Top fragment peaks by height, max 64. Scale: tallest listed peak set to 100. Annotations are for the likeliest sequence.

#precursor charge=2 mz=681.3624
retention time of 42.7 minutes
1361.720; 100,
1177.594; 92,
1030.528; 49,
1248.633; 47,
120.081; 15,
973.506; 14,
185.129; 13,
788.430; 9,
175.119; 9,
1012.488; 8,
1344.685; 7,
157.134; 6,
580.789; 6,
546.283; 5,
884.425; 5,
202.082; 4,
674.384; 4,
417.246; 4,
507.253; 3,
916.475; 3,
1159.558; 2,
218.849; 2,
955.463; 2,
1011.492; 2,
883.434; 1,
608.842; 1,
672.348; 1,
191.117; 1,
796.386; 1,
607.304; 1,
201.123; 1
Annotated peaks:
175.119 y1
417.246 y3
546.283 y4
674.384 y5
788.430 y6
973.506 y8
1030.528 y9
1177.594 y10
1248.633 y11
185.129 b2
507.253 y9-NH3++
580.789 y10-NH3++
157.134 a2
1361.720 precursor
120.081 imm F
Best candidate: IAFGGQNKELER (high, 99%)
Modified residues: none | Chemical formula: C59H96N18O19 | Precursor error: +0.2 ppm | From protein: Phosphatidylcholine translocator ABCB4 (ABCB4, P21439) | Taxon: Homo sapiens | Observed mass: 1360.710 Da

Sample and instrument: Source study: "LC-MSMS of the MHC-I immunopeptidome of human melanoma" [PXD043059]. Sample: Homo sapiens. Experimental condition: extract: MHC class I immunoprecipitated peptides. The workflow contained no protease digestion step. These spectra were measured on orbitrap.